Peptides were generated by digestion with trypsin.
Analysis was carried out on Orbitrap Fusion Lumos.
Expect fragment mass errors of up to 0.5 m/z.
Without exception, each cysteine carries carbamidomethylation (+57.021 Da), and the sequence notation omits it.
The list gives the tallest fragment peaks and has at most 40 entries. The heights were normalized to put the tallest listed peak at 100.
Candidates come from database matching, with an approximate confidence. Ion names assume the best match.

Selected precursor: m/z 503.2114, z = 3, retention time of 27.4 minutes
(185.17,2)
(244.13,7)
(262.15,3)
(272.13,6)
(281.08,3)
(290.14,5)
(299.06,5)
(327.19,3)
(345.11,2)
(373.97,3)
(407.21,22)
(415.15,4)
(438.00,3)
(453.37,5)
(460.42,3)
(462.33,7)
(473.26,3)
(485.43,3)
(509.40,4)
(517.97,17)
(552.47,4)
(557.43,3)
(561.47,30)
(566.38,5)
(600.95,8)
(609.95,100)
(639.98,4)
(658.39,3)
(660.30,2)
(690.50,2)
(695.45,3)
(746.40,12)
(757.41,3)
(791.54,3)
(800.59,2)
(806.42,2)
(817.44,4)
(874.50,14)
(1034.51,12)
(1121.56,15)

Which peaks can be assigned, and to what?
y3 +WTR 462.33, y5 +HF 746.40, y6 +A 817.44, y7 +G 874.50, y7++ 438.00, y8 +C 1034.51, y8++ 517.97, y9 +S 1121.56, y9++ 561.47, y10++ +P 609.95, y10+++ 407.21, b2 +EC 290.14, y10-H2O++ 600.95, b2-H2O 272.13, b11-H2O++ 658.39, a2 262.15

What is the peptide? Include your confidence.
ECPSCGAHFWTR
Reliability: 0.99

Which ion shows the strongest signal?
What appears at m/z 609.95 is y10++, namely the last 10 residues (PSCGAHFWTR), charge 2+.